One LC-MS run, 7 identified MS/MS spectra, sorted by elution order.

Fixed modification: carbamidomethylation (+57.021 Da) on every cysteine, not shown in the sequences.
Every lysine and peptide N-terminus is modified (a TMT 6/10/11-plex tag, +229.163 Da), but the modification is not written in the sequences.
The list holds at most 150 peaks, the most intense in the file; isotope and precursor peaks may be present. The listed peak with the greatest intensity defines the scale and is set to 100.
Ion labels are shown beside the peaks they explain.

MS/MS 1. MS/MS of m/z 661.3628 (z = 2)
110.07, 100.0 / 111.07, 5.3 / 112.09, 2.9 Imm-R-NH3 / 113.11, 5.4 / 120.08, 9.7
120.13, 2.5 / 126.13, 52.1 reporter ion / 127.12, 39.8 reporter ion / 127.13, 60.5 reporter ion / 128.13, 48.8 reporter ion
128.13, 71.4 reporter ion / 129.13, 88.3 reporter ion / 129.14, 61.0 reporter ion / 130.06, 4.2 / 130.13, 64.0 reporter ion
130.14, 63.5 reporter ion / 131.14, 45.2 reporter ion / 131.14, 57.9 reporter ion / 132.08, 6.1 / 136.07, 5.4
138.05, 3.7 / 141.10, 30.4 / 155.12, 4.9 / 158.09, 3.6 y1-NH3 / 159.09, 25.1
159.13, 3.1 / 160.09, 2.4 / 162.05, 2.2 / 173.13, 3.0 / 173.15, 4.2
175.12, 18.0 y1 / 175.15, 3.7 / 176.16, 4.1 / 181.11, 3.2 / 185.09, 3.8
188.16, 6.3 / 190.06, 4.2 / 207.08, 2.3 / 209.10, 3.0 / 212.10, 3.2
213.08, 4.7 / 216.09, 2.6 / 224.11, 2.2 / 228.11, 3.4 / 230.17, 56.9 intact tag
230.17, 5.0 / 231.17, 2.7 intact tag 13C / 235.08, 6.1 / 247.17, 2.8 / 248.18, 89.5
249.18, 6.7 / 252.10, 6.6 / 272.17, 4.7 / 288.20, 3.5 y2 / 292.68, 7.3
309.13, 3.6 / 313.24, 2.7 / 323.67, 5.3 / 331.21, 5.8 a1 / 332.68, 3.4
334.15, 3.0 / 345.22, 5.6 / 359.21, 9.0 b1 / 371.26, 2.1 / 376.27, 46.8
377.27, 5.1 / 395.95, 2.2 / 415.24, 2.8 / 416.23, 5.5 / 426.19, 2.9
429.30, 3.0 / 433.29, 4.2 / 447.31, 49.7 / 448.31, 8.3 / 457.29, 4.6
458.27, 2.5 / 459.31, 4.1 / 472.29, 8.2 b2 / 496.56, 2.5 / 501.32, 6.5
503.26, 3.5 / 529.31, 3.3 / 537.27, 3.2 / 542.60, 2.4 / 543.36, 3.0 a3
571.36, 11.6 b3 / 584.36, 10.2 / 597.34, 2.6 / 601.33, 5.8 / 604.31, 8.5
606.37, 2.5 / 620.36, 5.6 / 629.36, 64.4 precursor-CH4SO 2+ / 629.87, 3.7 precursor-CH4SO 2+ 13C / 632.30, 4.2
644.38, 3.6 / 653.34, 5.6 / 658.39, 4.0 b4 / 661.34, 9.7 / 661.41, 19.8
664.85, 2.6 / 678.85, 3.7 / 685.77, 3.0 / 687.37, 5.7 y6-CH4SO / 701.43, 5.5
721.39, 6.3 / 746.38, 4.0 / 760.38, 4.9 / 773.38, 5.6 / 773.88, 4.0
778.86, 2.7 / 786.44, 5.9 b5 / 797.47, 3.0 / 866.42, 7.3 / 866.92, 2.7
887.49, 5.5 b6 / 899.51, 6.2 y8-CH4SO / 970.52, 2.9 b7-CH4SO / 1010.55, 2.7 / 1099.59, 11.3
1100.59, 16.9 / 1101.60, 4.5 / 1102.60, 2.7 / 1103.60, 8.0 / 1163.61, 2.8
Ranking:
* ELVSQTM(ox)IR	90%
Modifications: oxidation on M7
Monoisotopic mass: 1320.7274 Da
Source protein: Ryanodine receptor 3 (Ryr3, A2AGL3)

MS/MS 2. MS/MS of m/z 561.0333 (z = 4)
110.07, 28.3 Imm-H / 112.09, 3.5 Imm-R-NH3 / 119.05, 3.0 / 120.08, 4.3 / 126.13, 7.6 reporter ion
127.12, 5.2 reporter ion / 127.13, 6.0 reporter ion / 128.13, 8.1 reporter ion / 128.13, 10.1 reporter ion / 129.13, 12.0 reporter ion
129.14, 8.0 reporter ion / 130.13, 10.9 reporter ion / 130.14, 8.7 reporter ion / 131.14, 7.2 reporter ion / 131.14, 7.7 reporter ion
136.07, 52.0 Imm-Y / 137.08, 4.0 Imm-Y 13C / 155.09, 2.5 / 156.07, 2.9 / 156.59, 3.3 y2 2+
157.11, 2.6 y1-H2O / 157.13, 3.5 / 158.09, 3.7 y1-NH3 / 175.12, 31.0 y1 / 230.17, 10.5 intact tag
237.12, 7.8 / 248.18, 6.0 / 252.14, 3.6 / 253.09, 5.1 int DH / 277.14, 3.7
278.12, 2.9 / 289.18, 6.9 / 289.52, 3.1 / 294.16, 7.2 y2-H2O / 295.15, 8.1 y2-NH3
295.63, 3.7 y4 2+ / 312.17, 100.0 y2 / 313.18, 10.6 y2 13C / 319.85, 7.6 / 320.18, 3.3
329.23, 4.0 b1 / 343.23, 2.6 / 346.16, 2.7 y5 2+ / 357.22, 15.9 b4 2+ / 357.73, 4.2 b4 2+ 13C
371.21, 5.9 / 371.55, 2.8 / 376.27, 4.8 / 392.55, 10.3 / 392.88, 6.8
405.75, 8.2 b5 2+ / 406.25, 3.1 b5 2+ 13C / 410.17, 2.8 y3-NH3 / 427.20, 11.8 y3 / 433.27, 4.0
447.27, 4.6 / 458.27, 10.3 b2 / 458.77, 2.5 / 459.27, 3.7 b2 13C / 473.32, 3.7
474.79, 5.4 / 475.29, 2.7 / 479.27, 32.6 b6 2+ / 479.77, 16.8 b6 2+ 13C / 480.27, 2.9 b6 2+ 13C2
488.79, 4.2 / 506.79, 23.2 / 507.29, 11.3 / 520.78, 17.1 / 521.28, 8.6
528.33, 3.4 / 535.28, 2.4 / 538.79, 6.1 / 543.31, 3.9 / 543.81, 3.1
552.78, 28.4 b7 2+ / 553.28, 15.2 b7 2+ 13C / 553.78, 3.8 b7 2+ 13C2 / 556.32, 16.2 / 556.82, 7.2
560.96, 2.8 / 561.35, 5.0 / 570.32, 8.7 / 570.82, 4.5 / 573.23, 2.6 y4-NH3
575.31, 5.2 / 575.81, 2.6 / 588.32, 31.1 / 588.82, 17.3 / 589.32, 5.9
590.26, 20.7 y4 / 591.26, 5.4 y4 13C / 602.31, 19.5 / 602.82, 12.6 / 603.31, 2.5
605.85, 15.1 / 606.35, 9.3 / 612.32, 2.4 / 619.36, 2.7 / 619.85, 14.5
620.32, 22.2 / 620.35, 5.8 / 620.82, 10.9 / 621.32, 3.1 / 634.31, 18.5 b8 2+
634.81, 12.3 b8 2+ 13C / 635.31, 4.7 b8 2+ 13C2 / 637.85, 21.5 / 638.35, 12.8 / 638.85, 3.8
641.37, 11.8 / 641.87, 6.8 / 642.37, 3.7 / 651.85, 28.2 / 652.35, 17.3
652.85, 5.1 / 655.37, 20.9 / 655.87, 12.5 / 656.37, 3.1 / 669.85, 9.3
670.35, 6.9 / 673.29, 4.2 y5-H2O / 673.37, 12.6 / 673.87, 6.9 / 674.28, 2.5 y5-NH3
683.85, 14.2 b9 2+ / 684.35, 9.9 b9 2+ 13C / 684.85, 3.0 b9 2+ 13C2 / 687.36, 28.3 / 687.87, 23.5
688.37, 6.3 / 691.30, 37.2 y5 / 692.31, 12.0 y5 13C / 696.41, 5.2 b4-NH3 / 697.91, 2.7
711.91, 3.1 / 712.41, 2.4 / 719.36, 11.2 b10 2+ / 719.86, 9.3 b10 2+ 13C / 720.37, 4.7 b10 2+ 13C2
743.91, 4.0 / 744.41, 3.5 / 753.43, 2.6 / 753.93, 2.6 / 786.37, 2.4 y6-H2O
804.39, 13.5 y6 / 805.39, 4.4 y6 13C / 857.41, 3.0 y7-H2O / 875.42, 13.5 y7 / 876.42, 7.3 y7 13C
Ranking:
* VEVRPM(ox)M(ox)YVALTYDHR	99%
Modifications: oxidation on M6 and oxidation on M7
Monoisotopic mass: 2240.1285 Da
Source protein: Dihydrolipoyllysine-residue succinyltransferase component of 2-oxoglutarate dehydrogenase complex, mitochondrial (Dlst, Q9D2G2)

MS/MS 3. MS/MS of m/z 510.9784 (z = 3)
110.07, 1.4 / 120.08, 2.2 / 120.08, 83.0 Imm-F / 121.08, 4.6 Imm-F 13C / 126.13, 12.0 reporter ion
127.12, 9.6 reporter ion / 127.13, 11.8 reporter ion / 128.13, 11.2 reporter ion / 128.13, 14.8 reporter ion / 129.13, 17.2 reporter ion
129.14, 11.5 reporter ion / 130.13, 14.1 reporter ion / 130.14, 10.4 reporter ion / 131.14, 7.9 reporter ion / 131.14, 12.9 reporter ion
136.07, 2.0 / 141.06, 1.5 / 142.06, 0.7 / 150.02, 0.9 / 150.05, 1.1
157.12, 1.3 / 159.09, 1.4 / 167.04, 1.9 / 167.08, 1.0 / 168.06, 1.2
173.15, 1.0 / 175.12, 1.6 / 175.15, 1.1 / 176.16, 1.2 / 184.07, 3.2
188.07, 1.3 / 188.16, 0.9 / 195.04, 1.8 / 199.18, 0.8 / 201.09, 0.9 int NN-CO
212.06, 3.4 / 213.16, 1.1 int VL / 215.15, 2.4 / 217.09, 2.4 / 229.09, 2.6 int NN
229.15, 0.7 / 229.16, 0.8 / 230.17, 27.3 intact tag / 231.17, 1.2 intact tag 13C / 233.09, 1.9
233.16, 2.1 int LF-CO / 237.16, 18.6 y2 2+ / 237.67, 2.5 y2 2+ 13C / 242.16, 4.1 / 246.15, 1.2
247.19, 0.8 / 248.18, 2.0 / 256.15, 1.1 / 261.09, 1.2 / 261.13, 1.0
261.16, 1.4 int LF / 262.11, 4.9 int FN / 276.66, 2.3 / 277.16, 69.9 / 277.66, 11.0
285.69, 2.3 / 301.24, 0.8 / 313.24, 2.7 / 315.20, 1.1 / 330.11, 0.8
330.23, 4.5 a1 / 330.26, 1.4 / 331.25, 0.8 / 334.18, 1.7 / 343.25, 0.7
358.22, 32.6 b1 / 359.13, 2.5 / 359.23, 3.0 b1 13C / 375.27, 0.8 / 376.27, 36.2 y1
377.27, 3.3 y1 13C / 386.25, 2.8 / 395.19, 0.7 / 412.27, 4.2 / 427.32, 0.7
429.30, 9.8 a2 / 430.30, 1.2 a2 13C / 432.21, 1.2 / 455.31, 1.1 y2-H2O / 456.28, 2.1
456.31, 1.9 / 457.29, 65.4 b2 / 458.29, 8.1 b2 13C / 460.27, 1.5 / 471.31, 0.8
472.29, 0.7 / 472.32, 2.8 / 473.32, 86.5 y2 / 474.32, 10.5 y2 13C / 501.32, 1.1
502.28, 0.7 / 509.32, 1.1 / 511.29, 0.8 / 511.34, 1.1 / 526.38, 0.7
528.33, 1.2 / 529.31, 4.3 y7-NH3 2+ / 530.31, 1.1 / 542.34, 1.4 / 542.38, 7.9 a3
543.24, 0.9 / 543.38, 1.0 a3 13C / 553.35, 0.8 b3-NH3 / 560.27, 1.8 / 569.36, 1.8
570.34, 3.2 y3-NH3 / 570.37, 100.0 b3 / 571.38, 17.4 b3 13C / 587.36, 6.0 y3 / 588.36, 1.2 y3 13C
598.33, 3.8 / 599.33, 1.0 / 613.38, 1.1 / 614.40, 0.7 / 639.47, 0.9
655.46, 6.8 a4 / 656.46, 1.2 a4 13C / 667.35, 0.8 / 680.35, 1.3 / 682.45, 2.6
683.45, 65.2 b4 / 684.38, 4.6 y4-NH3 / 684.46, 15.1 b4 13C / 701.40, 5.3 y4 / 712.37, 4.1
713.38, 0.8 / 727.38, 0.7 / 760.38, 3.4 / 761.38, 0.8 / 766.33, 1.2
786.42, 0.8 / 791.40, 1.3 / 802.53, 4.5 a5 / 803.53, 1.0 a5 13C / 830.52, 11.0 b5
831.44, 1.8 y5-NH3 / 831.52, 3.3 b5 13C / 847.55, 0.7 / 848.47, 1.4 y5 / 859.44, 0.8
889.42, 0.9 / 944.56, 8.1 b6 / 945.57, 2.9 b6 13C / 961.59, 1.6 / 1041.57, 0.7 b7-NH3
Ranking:
* QVLLFNNPK	99%
Modifications: only the fixed ones
Monoisotopic mass: 1529.9335 Da

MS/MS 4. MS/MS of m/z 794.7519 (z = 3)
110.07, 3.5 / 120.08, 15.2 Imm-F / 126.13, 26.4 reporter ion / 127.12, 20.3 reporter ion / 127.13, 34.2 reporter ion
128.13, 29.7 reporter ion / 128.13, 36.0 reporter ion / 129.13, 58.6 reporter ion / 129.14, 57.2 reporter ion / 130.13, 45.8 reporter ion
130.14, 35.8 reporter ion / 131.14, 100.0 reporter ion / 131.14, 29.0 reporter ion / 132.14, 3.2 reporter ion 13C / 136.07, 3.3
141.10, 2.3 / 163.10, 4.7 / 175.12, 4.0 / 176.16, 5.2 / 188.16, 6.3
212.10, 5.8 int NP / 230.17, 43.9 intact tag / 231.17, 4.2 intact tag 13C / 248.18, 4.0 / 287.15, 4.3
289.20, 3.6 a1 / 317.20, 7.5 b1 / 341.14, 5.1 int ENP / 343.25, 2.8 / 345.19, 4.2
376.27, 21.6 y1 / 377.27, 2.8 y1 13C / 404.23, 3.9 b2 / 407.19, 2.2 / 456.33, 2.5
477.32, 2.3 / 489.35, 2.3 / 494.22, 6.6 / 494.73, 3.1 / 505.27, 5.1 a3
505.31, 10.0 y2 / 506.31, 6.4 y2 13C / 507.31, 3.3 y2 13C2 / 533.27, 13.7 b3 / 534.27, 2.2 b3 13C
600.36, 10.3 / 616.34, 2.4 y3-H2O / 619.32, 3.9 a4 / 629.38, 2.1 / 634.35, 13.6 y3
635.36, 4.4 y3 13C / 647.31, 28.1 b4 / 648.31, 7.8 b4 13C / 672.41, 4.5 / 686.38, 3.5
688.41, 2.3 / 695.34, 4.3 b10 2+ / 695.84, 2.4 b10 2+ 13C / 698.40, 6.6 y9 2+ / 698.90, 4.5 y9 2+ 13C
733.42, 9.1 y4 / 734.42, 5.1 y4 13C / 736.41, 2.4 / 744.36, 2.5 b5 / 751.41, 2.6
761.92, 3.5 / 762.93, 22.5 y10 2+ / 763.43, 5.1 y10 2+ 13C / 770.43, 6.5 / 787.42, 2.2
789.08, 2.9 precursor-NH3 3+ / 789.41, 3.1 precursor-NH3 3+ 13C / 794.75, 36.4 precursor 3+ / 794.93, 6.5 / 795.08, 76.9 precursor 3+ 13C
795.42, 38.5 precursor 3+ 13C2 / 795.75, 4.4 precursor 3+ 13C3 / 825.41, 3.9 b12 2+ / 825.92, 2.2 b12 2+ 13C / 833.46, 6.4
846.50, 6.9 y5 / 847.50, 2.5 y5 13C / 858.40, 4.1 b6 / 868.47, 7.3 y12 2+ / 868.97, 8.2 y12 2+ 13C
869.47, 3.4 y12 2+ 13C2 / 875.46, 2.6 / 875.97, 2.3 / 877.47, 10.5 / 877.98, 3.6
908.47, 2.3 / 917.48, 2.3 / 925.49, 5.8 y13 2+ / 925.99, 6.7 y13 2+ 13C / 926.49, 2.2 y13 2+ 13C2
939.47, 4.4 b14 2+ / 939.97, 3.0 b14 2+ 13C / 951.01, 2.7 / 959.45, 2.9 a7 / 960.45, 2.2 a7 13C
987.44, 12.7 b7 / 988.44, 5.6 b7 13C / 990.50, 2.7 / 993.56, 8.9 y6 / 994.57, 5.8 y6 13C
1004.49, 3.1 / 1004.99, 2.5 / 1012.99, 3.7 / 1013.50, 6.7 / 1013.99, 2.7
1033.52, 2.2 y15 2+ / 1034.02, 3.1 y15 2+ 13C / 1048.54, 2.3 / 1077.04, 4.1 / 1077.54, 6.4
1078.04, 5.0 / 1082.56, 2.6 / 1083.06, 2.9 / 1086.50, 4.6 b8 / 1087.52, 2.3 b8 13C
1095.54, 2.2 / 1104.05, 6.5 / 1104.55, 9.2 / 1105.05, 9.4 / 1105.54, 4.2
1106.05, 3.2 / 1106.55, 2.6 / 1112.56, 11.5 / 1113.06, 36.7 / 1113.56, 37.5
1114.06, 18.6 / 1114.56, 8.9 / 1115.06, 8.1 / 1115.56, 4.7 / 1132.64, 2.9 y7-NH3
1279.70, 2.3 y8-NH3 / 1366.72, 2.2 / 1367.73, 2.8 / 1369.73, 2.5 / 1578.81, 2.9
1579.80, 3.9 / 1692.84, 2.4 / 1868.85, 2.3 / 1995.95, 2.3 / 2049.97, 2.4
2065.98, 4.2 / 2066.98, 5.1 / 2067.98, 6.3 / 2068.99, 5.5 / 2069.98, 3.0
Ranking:
* SSENPNEVFRFLVEEK	99%
Modifications: only the fixed ones
Monoisotopic mass: 2381.2633 Da
Source protein: Ubiquitin carboxyl-terminal hydrolase 5 (Usp5, P56399)

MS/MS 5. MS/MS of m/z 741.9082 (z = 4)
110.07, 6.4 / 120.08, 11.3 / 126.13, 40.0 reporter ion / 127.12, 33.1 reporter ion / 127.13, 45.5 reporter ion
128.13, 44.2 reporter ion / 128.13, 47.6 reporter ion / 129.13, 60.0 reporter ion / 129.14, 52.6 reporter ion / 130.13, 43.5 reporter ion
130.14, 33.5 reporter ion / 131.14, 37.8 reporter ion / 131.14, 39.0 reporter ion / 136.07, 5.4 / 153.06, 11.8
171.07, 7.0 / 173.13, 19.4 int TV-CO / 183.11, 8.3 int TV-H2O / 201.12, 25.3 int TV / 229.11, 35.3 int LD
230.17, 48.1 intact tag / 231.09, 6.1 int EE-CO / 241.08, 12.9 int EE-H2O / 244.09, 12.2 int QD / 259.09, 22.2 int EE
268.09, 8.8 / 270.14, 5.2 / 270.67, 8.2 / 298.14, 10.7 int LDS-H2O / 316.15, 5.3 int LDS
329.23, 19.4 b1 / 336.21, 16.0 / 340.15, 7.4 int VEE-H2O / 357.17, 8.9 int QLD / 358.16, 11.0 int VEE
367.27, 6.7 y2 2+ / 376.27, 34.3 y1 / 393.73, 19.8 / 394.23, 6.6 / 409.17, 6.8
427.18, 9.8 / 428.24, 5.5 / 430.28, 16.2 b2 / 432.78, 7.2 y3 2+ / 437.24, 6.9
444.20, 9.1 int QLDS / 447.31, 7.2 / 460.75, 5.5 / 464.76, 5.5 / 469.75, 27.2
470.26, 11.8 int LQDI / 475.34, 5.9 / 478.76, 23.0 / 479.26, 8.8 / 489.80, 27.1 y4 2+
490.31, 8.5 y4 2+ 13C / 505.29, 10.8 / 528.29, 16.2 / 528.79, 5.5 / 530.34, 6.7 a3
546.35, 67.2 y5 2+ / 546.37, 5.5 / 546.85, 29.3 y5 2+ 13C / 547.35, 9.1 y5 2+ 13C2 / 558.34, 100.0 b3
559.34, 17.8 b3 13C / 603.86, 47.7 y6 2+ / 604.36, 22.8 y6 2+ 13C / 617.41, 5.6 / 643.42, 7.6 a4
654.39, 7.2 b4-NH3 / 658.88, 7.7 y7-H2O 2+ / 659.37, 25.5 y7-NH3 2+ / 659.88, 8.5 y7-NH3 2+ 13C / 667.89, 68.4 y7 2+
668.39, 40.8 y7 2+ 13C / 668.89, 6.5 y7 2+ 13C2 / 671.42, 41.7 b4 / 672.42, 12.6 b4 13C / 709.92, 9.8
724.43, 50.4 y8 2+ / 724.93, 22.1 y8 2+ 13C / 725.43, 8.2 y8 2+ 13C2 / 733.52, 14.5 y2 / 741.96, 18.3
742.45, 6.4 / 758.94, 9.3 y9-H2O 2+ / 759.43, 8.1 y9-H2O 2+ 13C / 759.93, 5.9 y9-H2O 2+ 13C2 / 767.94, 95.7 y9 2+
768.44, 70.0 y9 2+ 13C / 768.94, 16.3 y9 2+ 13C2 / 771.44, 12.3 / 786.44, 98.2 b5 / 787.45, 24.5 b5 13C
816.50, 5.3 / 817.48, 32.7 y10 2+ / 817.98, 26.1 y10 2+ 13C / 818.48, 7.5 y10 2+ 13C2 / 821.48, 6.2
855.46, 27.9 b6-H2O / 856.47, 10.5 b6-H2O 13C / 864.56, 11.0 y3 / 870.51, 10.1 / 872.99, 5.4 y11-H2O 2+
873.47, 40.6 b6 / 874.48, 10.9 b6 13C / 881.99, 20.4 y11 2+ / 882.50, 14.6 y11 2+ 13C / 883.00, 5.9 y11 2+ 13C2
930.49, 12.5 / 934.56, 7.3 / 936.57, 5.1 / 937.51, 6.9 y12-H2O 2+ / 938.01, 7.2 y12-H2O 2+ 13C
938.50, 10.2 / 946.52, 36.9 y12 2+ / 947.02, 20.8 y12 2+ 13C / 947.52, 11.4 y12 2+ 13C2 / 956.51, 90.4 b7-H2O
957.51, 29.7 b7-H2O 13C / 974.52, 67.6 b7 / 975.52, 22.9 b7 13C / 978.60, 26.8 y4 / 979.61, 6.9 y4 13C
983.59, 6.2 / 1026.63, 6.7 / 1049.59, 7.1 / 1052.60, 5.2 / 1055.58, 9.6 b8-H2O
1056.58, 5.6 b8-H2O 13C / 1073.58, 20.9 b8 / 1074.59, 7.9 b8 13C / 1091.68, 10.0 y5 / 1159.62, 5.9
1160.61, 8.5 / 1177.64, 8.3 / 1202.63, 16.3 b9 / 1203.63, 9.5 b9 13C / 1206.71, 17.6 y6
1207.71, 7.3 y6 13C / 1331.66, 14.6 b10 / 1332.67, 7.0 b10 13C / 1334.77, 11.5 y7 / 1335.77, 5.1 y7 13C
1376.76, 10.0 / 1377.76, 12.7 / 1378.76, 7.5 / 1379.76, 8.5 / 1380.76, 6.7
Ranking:
* VTQLDSTVEEVSLQDINMKK	99%
Modifications: only the fixed ones
Monoisotopic mass: 2963.6458 Da
Source protein: Actin-binding protein WASF3 (Wasf3, Q8VHI6)

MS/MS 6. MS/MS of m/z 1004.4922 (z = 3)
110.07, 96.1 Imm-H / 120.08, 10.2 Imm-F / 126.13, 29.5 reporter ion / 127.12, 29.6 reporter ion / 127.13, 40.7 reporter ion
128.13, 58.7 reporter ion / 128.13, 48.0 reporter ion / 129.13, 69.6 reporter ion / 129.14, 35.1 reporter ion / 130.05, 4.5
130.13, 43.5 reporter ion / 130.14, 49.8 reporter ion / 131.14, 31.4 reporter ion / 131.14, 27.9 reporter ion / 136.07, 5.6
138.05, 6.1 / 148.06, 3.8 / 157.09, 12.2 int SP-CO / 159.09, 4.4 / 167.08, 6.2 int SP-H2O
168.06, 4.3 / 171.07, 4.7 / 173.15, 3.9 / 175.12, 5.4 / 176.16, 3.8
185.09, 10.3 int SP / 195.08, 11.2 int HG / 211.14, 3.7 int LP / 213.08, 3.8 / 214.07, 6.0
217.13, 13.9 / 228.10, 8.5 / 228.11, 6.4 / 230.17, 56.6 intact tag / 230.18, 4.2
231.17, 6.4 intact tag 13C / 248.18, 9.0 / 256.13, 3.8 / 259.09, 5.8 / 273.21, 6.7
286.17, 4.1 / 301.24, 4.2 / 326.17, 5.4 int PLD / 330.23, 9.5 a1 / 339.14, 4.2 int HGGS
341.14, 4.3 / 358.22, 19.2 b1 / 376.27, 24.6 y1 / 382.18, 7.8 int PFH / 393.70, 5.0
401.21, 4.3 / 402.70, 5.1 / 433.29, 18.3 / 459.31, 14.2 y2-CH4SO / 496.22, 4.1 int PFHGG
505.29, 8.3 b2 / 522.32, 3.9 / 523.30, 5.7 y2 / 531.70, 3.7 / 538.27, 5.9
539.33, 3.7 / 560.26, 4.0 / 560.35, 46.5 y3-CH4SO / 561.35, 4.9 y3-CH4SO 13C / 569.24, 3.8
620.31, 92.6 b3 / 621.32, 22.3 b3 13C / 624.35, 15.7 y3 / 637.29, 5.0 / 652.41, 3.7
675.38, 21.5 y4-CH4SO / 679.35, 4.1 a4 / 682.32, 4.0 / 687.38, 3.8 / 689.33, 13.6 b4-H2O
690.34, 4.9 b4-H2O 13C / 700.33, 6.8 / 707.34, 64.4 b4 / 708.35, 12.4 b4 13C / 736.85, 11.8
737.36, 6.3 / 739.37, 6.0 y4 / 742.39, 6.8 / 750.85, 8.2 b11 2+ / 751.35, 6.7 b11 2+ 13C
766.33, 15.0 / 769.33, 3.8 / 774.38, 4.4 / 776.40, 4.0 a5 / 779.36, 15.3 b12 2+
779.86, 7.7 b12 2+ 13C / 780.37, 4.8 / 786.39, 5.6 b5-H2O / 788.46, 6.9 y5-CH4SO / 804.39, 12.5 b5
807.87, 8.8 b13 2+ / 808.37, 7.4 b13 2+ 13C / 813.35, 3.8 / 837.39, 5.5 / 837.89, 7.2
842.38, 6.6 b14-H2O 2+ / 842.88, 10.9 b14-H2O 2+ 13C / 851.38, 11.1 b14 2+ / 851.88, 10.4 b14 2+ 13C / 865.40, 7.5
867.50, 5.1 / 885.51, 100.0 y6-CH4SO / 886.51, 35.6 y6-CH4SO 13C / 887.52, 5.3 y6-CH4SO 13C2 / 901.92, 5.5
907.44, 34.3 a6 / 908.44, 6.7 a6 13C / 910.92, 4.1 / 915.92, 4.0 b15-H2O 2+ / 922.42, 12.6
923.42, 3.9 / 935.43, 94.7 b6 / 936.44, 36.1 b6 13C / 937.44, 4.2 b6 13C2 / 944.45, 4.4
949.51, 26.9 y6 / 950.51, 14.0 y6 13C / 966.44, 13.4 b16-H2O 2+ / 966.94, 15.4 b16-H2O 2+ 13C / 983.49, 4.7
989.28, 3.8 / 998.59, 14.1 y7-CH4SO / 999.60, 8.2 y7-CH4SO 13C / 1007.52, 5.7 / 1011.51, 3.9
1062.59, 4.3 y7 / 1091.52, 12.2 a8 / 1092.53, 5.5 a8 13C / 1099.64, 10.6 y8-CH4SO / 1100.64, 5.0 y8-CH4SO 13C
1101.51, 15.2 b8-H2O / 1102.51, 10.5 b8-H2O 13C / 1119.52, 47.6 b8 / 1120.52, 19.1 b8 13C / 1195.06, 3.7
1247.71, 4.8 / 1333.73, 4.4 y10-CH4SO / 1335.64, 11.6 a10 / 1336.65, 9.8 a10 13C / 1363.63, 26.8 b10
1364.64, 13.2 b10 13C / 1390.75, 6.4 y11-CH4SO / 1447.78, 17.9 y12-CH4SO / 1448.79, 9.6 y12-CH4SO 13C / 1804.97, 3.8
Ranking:
* QFDSPMPSPFHGGSFTLPLDTM(ox)K	99%
Modifications: oxidation on M22
Monoisotopic mass: 3010.4974 Da
Source protein: Microtubule-associated protein 2 (Map2, P20357)

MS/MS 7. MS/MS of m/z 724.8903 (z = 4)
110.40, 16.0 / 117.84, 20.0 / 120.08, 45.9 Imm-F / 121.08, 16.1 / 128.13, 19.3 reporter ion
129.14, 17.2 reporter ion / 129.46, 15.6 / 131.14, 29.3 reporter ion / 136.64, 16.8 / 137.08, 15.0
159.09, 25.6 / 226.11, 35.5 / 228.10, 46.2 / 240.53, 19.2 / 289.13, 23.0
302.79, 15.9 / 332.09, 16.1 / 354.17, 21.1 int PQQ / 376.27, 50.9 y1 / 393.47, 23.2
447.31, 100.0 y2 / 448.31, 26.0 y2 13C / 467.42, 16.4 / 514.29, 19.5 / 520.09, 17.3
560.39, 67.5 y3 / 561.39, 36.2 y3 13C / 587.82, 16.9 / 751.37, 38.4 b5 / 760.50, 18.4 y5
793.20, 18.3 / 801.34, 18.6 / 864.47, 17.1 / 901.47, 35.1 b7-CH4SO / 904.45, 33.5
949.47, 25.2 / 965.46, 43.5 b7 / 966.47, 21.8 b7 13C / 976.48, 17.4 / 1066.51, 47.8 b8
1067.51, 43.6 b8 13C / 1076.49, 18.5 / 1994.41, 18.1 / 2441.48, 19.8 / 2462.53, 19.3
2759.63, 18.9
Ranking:
* LM(ox)SSSVDTPQQLQSIFESLIAK	90%
Modifications: oxidation on M2
Monoisotopic mass: 2895.5669 Da
Source protein: 1-phosphatidylinositol 3-phosphate 5-kinase (Pikfyve, Q9Z1T6)

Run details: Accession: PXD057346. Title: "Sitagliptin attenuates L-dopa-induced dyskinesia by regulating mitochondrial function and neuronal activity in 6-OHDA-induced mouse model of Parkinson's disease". The biological source of the sample is Mus musculus. Conditions of this sample: run type: fraction series; material: striatum; mixed conditions: vehicle + L-dopa and sitagliptin + L-dopa; fraction: fraction 01. Proteins were proteolysed with trypsin. The fragmentation method was HCD, and the measurements were made on Orbitrap Exploris 240.